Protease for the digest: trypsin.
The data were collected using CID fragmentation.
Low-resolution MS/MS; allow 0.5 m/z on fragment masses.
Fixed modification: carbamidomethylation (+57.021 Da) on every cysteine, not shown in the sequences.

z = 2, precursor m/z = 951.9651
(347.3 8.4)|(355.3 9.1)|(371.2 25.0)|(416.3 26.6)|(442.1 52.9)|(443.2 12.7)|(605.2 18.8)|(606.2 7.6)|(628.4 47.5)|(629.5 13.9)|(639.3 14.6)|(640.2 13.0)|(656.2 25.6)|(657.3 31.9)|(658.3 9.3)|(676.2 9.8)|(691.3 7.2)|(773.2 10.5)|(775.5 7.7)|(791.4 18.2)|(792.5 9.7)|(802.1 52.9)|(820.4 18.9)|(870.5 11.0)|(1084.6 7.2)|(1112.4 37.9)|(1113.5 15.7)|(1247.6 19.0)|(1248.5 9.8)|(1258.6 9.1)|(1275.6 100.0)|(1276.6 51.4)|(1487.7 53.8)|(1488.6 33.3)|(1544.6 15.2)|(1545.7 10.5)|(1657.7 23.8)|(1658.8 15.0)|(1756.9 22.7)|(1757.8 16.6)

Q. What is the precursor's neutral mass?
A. Neutral mass = 2 × (m/z − 1.00728) = 1901.916 Da.

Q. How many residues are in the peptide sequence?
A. It has 16 residues.

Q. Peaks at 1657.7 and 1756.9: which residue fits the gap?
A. The gap amounts to 99.2; the matching residue is valine (V) at residue mass 99.1.

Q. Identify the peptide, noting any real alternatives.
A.
* NADRISYEYYPDGLVK [0.99]

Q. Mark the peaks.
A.
1275.6: b10
1487.7: b12
802.1: y13^2
1276.6: b10+i
628.4: y6
1112.4: b9
1488.6: b12+i
657.3: b6
416.3: y4
1657.7: b14
1756.9: b15
1247.6: a10
820.4: b7
791.4: y7
1757.8: b15+i
1113.5: b9+i
1544.6: b13
1658.8: b14+i
639.3: b6-18
629.5: y6+i
1545.7: b13+i
792.5: y7+i
658.3: b6+i
1258.6: b10-17
1084.6: a9

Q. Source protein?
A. Uncharacterized protein rhs family (rhs family, Q68VD7, Bdellovibrio bacteriovorus), residues 387 to 402; it is shared, with other genes numbering 2.